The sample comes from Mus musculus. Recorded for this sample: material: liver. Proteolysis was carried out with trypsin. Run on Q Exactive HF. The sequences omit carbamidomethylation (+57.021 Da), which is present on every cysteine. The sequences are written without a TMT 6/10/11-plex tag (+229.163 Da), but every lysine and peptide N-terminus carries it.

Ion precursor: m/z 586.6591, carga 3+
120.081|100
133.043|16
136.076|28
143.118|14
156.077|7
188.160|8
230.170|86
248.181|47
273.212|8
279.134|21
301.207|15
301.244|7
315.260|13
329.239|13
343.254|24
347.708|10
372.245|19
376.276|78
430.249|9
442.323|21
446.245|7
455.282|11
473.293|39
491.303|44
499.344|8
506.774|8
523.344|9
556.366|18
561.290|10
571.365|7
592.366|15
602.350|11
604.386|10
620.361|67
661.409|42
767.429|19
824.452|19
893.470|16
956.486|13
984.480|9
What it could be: {"AATFFGCIGIDK": "very strong, 99%"}
Modified residues: only the fixed ones
Formula: C75[13C]8H130N16[15N]2O21S
Monoisotopic mass: 1756.9588 Da
Mass error: -1.9 ppm
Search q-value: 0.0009
Protein match: Adenosine kinase (Adk, P55264)
Order not fixed by the main ion series: none
Interpreted peaks: 376.276 y1 | 491.303 y2 | 604.386 y3 | 661.409 y4 | 301.207 b1 | 372.245 b2 | 473.293 b3 | 620.361 b4 | 767.429 b5 | 824.452 b6 | 984.480 b7 | 455.282 b3-H2O | 602.350 b4-H2O | 273.212 a1 | 592.366 a4 | 956.486 a7 | 120.081 immonium F | 133.043 immonium C(cam) | 230.170 cleaved tag